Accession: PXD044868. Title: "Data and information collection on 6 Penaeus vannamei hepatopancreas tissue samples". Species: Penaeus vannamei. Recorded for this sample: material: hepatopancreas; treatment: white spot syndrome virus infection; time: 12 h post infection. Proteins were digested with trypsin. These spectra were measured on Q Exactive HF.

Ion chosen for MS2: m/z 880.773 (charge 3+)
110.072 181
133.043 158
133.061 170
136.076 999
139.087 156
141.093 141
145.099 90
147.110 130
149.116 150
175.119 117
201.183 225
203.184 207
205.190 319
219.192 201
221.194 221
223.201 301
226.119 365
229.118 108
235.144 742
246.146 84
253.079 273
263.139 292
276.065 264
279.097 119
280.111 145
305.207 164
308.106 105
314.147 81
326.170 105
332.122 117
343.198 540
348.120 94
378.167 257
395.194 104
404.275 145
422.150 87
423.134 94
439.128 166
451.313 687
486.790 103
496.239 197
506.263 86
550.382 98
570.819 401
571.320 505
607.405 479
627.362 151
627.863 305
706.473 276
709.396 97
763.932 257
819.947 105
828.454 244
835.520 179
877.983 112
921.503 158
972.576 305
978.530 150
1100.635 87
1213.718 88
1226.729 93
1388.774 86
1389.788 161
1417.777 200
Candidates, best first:
1. VYDC[+57.0215]FNSVEGQQLQHEVGVK[+304.2054]	confident
Modifications: carbamidomethylation on C4 and an iTRAQ 8-plex tag on K20
Formula: C108[13C]7H178N31[15N]O37S
Monoisotopic mass: 2639.2957 Da
Backbone bonds with an ion: 15 of 19
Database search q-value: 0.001
Neutral mass: 2639.297 Da
Order taken from the database: V1-Y2, C4-F5, G10-Q12
Identified fragments: 110.07 (imm. H); 133.04 (imm. C(cam)); 136.08 (imm. Y); 229.12 (VE internal); 235.14 (a2); 263.14 (b2); 276.07 (DC[+57.0215] internal); 279.10 (YD internal); 280.11 (C[+57.0215]F-CO internal); 308.11 (C[+57.0215]F internal); 314.15 (GQQ internal); 378.17 (b3); 422.15 (C[+57.0215]FN internal); 423.13 (DC[+57.0215]F internal); 439.13 (YDC[+57.0215] internal); 451.31 (y1); 486.79 (y6(2+)); 550.38 (y2); 607.41 (y3); 706.47 (y4); 763.93 (y11(2+)); 819.95 (y12-NH3(2+)); 828.45 (y12(2+)); 835.52 (y5); 877.98 (y13(2+)); 921.50 (y14(2+)); 972.58 (y6); 978.53 (y15(2+)); 1100.64 (y7); 1213.72 (y8)